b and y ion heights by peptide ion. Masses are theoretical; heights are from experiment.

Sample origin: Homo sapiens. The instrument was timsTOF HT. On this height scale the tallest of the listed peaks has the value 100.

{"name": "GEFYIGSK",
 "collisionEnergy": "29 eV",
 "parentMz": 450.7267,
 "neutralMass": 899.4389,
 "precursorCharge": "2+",
 "ions": [[291.166, 86, "y3"], [334.140, 100, "b3"], [404.250, 40, "y4"], [567.314, 93, "y5"], [714.382, 39, "y6"]]}

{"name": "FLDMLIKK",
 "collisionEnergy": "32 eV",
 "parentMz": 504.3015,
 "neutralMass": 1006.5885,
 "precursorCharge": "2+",
 "ions": [[275.208, 100, "y2"], [501.376, 45, "y4"], [632.416, 77, "y5"], [747.443, 56, "y6"], [860.527, 50, "y7"]]}

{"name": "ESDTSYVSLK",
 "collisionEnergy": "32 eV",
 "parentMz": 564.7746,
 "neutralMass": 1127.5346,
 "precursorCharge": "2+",
 "ions": [[260.197, 35, "y2"], [332.109, 24, "b3"], [347.229, 87, "y3"], [446.297, 31, "y4"], [609.361, 39, "y5"], [696.393, 100, "y6"], [797.440, 23, "y7"], [912.467, 31, "y8"], [999.499, 12, "y9"]]}

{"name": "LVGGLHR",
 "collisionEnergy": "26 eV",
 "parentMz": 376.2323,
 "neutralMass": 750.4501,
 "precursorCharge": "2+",
 "ions": [[312.178, 5, "y2"], [425.262, 3, "y3"], [482.283, 9, "y4"], [539.305, 100, "y5"], [577.346, 5, "b6"], [638.373, 19, "y6"]]}

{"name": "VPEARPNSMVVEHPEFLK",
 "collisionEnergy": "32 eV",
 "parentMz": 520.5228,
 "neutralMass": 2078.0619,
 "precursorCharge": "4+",
 "ions": [[260.197, 43, "y2"], [317.184, 17, "y5++"], [385.713, 57, "y6++"], [407.265, 26, "y3"], [491.742, 56, "b9++"], [499.769, 36, "y8++"], [536.308, 25, "y4"], [541.277, 31, "b10++"], [549.303, 27, "y9++"], [614.823, 29, "y10++"], [633.361, 100, "y5"], [655.332, 21, "b12++"], [715.361, 14, "y12++"], [723.862, 18, "b13++"], [763.887, 29, "y13++"], [764.405, 13, "b7"], [770.420, 24, "y6"], [851.437, 12, "b8"], [899.462, 23, "y7"], [941.978, 20, "y16++"], [982.477, 33, "b9"], [998.531, 31, "y8"], [1081.546, 24, "b10"]]}